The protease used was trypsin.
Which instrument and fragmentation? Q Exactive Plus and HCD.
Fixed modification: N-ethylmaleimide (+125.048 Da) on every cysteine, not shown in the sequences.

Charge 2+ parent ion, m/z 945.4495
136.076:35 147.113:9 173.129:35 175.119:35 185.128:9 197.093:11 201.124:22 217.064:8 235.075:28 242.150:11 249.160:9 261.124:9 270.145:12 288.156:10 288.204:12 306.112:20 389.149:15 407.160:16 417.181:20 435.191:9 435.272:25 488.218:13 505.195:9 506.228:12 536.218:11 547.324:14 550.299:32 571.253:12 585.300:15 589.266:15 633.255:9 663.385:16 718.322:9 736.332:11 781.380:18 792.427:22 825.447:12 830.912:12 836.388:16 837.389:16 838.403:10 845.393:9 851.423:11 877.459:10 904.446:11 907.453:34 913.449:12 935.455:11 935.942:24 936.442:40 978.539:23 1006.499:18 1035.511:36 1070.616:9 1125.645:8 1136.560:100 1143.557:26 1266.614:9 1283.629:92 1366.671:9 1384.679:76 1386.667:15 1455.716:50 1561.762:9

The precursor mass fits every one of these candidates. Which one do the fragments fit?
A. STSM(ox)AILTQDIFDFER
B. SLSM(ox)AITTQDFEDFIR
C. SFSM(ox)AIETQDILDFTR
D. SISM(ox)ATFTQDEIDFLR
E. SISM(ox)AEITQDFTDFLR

Answer: D
Number of matched b and y ions: 3 for A, 11 for B, 1 for C, 17 for D and 12 for E.

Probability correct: 99%
Fragment matches: y1 = 175.119 | y2 = 288.204 | y3 = 435.272 | y4 = 550.299 | y5 = 663.385 | y6 = 792.427 | y7 = 907.453 | y8 = 1035.511 | y9 = 1136.560 | y10 = 1283.629 | y11 = 1384.679 | y12 = 1455.716 | y14++ = 845.393 | b2 = 201.124 | b3 = 288.156 | b4 = 435.191 | b5 = 506.228 | y11-H2O = 1366.671 | y14-H2O++ = 836.388 | b3-H2O = 270.145 | b4-H2O = 417.181 | b5-H2O = 488.218 | b6-H2O = 589.266 | b7-H2O = 736.332 | b8-H2O = 837.389 | a2 = 173.129 | parent-CH4SO++ = 913.449 | parent-H2O++ = 936.442 | internal SM(ox)-H2O = 217.064 | internal SM(ox) = 235.075 | internal SM(ox)A = 306.112 | internal SM(ox)AT = 407.160